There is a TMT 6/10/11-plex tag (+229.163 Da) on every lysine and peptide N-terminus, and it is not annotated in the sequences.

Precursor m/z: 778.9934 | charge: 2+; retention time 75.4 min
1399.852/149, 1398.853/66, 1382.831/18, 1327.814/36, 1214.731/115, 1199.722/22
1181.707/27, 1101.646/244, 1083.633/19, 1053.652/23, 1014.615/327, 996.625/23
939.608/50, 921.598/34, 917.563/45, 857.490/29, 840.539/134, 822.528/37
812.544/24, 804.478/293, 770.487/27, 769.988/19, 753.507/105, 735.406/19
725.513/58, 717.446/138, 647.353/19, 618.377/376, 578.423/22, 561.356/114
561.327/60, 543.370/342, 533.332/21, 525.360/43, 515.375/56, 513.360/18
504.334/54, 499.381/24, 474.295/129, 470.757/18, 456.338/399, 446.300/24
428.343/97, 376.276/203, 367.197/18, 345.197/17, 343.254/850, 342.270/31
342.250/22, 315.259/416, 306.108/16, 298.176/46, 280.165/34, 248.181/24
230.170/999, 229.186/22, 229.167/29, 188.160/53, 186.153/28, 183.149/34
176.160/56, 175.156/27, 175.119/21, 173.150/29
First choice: LISPISVGGQK, 0.99
Calculated monoisotopic mass: 1555.9703 Da | Matched intensity: 84% | Backbone bonds with an ion: 10 of 10 | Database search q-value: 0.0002 | From protein: Autophagy protein 5 (Atg5, Q9W3R7) | Order not fixed by the main ion series: none
Assignments:
mz,ion
230.17,intact tag
280.17,ISP-H2O internal
298.18,ISP internal
315.26,a1
343.25,b1
376.28,y1
428.34,a2
456.34,b2
504.33,y2
515.38,a3
525.36,b3-H2O
543.37,b3
561.36,y3
618.38,y4
717.45,y5
725.51,a5
753.51,b5
769.99,parent-H2O 2+
770.49,parent-NH3 2+
804.48,y6
812.54,a6
822.53,b6-H2O
840.54,b6
917.56,y7
921.60,b7-H2O
939.61,b7
996.63,b8
1014.62,y8
1053.65,b9
1083.63,y9-H2O
1101.65,y9
1181.71,b10
1214.73,y10

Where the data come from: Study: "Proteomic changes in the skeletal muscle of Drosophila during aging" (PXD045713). This one is from Drosophila melanogaster. Experimental condition: run type: fraction series; strain: w1118; material: thorax (skeletal muscle), male; mixed conditions: age 1 week and 8 weeks; fraction: 15. Proteins were cut into peptides with trypsin. How were the spectra acquired? On Orbitrap Fusion, using HCD.